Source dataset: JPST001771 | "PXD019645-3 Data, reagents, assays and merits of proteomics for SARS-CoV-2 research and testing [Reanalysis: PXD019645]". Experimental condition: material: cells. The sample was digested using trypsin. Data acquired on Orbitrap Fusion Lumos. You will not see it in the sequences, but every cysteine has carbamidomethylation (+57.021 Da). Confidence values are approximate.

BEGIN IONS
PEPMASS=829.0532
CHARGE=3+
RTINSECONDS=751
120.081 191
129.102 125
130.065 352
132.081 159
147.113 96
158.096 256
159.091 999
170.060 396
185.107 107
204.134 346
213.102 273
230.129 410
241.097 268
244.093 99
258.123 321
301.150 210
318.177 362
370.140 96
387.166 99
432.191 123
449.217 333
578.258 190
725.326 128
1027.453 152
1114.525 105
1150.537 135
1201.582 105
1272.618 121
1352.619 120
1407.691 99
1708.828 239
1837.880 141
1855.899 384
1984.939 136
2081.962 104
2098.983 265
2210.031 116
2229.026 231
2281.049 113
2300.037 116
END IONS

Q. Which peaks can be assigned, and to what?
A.
159.091  immonium W
230.129  a2
1855.899  y16
318.177  y3
204.134  y2
449.217  y4
258.123  b2
2098.983  y18
1708.828  y15
301.150  y3-NH3
120.081  immonium F
578.258  y5
1027.453  y9
1837.880  y16-H2O
1984.939  y17
725.326  y6
129.102  y1-H2O
432.191  y4-NH3
1352.619  y12
2210.031  y19-H2O
2281.049  y20-H2O
1114.525  y19 2+
2081.962  y18-NH3
244.093  internal EN
387.166  b3
147.113  y1

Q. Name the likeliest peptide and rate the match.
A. WAENEFSLRPIDSNTFEMNGK
Conf.: 99%